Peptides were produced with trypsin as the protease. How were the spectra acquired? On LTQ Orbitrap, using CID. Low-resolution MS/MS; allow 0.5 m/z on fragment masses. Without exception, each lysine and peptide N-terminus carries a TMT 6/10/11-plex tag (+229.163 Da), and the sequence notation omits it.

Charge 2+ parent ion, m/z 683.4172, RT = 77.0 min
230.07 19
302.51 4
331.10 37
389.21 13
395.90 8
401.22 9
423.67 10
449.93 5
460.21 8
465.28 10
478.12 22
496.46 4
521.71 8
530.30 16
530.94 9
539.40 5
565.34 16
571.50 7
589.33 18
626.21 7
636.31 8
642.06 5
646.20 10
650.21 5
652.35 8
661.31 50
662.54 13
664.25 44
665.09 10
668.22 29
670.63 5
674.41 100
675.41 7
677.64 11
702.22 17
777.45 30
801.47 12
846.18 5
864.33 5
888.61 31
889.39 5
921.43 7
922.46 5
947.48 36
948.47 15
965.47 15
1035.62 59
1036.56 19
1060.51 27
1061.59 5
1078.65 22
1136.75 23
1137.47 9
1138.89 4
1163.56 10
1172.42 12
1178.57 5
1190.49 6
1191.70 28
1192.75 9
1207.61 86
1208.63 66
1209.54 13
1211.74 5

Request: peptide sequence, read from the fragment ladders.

Precursor m/z = 683.4172, charge = 2+, neutral mass = 1364.820 Da.

Starting from water plus a proton (19.018), the y series reads from the C-terminus:
y ion 401.22: +382.20 = a gap of unknown composition
y ion 589.33: +188.11 = a gap that may be G + M, or S + T (this step gives no order)
y ion 702.22: +112.89 = L/I
y ion 801.47: +99.25 = V
y ion 888.61: +87.14 = S
y ion 1035.62: +147.01 = F
Last y ion to MH+: 330.21 = T with the terminal +229.16

b ladder from the N-terminus, baseline proton = 1.007:
b1 331.10: +330.09 = T with the terminal +229.16
b2 478.12: +147.02 = F
b3 565.34: +87.22 = S
b4 664.25: +98.91 = V
b5 777.45: +113.20 = L/I
b6 864.33: +86.88 = S
b7 965.47: +101.14 = T
b8 1078.65: +113.18 = L/I
b9 1191.70: +113.05 = L/I
From: last b ion; to: whole peptide (MH+ - H2O); difference: 156.12 = R

The sequence assigned to this spectrum is TFSVLSTLIR, and its computed mass is 1364.823 Da. The masses do not tell L from I, so that choice is not read from the ladders.

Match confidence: 99%
Labelled peaks:
331.10  b1
401.22  y3
460.21  b2-H2O
478.12  b2
565.34  b3
571.50  y5-H2O
589.33  y5
636.31  a4
646.20  b4-H2O
664.25  b4
665.09  b4 iso1
674.41  precursor-H2O²⁺
702.22  y6
777.45  b5
801.47  y7
864.33  b6
888.61  y8
947.48  b7-H2O
948.47  b7-H2O iso1
965.47  b7
1035.62  y9
1036.56  y9 iso1
1060.51  b8-H2O
1061.59  b8-H2O iso1
1078.65  b8
1191.70  b9
1192.75  b9 iso1